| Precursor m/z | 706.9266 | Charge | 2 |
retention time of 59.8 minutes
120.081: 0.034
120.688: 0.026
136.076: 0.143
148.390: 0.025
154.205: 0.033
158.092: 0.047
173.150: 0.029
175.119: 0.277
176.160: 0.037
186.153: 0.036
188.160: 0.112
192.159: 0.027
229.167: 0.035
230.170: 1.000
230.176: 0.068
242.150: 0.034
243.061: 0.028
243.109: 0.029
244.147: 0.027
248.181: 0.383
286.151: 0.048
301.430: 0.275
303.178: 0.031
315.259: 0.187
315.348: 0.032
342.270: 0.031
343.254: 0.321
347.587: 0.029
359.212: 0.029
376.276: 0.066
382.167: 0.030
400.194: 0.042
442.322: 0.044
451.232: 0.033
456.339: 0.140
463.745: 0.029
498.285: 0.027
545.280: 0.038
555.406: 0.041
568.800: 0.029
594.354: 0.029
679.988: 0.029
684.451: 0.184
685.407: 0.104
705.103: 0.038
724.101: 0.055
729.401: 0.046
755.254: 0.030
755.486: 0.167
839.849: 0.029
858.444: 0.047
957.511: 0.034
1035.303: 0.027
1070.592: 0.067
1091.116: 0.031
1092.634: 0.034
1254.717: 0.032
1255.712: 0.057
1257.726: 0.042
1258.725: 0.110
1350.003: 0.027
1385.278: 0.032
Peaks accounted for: 175.119 = y1 +R | 303.178 = y2 +Q | 545.280 = y4 +QN | 729.401 = y6 +AL | 858.444 = y7 +E | 957.511 = y8 +V | 1070.592 = y9 +I | 343.254 = b1 +[+229.1629]-I | 456.339 = b2 +I | 555.406 = b3 +V | 684.451 = b4 +E | 755.486 = b5 +A | 158.092 = y1-17 | 286.151 = y2-17 | 400.194 = y3-17 | 315.259 = a1 | 230.170 = tag ion
Proposed peptides:
1) [+229.1629]-IIVEALQNQR | 0.99
Molecular formula: C59[13C]4H110N17[15N]O18; Monoisotopic mass: 1411.8350 Da; Precursor error: +2.6 ppm; Explained intensity: 52%; Bond coverage: 8 of 9; Protein: Fibronectin (Fn1, P11276); Location: 2260-2269; Organism: Mus musculus; Specificity: one end was not made by the enzyme; Stretches of unproven order: Q7-N8

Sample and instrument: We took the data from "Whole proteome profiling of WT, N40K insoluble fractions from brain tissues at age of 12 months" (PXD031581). Species sampled: Mus musculus. For digestion, trypsin was used. Mass spectrometer: Q Exactive HF. Fragmentation method: HCD.